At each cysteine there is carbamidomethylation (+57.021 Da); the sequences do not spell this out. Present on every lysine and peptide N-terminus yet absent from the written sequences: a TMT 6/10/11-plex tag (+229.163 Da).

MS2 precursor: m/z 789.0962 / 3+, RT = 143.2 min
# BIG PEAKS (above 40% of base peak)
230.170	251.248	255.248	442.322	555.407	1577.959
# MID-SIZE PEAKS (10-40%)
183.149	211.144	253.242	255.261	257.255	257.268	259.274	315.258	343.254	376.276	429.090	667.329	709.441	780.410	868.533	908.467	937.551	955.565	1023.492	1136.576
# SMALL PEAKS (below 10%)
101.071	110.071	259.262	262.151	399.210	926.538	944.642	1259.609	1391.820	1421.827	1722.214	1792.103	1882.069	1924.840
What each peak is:
- imm(Q), 101.071
- imm(H), 110.071
- cleaved tag, 230.170
- y2, 262.151
- a1, 315.258
- b1, 343.254
- y3, 399.210
- b2, 442.322
- b3, 555.407
- y6-CH4SO, 667.329
- y7-CH4SO, 780.410
- b6, 868.533
- y8-CH4SO, 908.467
- b7-H2O, 937.551
- b7, 955.565
- y9-CH4SO, 1023.492
- y10-CH4SO, 1136.576
Peptide call: IVLPTDSPILDQINAM(ox)HSR (90%)
PTMs: oxidation on M16 | Molecular formula: C100[13C]4H174N27[15N]O32S | Theoretical neutral mass: 2364.2674 Da | Error: -0.3 ppm | Backbone bonds with an ion: 7 of 18 | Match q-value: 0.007 | From protein: Beta-ureidopropionase (A0A3Q2FY25) | Residues: 81-99 | Protein's organism: Cyprinodon variegatus | Neutral mass: 2364.267 Da | Order taken from the database: P4-D6, P8-M16, S18-R19

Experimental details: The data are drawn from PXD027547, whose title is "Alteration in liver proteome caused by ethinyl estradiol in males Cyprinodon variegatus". The sample comes from Cyprinodon variegatus. Experimental condition: run type: fraction series; material: liver; sex: male; TMT mix: 5 ethinyl estradiol 100 ng/L pools and 5 solvent control (DMSO) pools; time: 7 days exposure. The peptides come from proteins digested with trypsin. Instrument: LTQ Orbitrap Elite.